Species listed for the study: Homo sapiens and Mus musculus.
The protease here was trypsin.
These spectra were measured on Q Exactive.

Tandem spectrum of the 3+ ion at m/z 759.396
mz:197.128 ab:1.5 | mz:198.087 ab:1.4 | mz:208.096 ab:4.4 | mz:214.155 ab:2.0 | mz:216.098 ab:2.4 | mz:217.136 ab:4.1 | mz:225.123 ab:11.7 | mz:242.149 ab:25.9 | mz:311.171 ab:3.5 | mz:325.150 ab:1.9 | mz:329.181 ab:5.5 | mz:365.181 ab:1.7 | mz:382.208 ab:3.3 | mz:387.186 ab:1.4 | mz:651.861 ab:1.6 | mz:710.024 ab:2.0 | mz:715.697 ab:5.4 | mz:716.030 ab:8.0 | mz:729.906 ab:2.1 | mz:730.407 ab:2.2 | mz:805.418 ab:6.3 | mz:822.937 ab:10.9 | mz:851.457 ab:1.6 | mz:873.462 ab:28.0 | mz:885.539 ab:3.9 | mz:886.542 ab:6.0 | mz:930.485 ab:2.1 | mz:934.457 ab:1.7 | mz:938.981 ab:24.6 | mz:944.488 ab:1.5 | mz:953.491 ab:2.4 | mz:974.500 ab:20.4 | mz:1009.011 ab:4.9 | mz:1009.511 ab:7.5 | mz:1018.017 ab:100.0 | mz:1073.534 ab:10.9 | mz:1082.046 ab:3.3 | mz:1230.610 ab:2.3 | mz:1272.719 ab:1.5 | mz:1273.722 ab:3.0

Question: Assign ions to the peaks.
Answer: 805.418 y6, 934.457 y7, 651.861 y10(2+), 729.906 y12(2+), 822.937 y14(2+), 873.462 y15(2+), 938.981 y16(2+), 974.500 y17(2+), 1018.017 y18(2+), 1082.046 y19(2+), 242.149 b2, 329.181 b3, 1073.534 b11, 1009.011 y18-H2O(2+), 1009.511 y18-NH3(2+), 225.123 b2-NH3, 311.171 b3-H2O, 382.208 b4-H2O, 214.155 a2, 198.087 internal-QS-H2O, 216.098 internal-QS, 730.407 y12(2+) isotope

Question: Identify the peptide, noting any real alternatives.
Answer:
1. LQSAMTEGGVVLREPQRIYE, probability 99%

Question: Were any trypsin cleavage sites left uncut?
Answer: Uncut after R13 and R17; total 2.

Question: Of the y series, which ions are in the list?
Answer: y6, y7, y10, y12, y14, y15, y16, y17, y18 and y19.

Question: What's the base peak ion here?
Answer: Ion y18(2+) is the peak at m/z 1018.017: the last 18 residues (SAMTEGGVVLREPQRIYE), charge 2+.